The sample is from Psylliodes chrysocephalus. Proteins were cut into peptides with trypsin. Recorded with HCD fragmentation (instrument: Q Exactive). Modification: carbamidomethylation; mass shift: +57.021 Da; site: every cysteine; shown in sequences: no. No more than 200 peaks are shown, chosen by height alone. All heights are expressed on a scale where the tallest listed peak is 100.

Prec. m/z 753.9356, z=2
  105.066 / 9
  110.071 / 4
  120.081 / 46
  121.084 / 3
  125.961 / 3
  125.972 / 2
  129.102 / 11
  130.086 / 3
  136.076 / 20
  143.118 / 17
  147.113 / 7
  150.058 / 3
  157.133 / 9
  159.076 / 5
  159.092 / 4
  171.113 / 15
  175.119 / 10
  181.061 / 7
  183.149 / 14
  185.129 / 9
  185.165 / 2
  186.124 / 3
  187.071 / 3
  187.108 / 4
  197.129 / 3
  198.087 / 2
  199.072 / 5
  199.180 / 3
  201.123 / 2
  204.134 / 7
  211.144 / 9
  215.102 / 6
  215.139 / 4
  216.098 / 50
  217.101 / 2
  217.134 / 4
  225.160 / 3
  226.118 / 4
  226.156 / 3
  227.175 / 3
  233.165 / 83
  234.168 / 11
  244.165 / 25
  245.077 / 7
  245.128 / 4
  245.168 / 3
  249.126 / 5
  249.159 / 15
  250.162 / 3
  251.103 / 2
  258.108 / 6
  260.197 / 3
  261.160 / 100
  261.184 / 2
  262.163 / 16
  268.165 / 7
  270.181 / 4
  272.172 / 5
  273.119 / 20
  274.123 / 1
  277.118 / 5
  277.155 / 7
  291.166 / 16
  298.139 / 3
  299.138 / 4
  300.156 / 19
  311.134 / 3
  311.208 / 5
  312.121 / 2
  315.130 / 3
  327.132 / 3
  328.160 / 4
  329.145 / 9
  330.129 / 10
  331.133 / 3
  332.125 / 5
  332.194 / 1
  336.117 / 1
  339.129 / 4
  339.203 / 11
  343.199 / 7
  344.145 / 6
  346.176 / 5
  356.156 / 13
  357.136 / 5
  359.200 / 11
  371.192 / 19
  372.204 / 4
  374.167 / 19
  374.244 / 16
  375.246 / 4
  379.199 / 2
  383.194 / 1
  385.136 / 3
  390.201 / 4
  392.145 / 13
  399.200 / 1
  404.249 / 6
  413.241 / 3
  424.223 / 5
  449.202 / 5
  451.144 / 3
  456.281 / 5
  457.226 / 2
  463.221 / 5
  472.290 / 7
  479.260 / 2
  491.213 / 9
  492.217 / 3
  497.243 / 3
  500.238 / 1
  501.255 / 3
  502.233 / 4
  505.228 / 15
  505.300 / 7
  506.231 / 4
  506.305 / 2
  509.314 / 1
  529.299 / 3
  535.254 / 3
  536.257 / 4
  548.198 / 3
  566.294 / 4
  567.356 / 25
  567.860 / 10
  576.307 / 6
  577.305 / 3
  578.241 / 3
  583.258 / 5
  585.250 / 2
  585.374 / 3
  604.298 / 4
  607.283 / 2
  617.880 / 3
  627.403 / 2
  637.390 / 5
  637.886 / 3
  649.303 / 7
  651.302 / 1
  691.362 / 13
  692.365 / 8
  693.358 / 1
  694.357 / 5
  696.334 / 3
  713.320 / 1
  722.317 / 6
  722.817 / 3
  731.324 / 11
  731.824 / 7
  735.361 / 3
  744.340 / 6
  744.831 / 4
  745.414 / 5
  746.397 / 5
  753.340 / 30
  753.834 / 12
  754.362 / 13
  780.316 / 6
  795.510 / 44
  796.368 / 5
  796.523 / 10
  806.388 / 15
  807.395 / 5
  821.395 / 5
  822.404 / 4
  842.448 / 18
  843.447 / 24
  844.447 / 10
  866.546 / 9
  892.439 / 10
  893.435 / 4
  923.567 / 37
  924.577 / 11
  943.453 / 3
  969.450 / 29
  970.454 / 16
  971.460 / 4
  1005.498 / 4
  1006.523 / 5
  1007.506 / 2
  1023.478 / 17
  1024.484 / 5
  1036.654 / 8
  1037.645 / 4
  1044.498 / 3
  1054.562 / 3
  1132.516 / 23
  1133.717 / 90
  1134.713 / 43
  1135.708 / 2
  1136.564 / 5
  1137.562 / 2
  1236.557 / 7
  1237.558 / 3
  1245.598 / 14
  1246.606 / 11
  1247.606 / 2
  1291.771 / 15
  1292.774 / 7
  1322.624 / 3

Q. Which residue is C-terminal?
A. Arginine, symbol R.

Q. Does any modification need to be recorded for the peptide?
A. Negative.

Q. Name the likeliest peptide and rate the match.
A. SQGTPLGAPLILSPR
Match confidence: 99%

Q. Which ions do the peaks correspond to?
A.
216.098,b2
795.510,y7
923.567,y9
567.356,y11^2+
273.119,b3
374.167,b4
1291.771,y13
356.156,b4-H2O
924.577,y9 M+1
339.203,int PLGA
359.200,y3
567.860,y11^2+ M+1
175.119,y1
866.546,y8
1036.654,y10
268.165,int PLG
1292.774,y13 M+1
472.290,y4
199.072,b2-NH3
272.172,y2
357.136,b4-NH3
637.390,y13-H2O^2+
694.357,b8-H2O
566.294,b6-H2O
226.118,int GAP
637.886,y13-H2O^2+ M+1
617.880,y12^2+
585.374,y5
198.087,b2-H2O
217.101,b2 M+1
274.123,b3 M+1

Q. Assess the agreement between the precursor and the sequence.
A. Calc. m/z 753.9356, error 0.0 ppm.

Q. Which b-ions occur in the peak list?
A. b2, b3 and b4.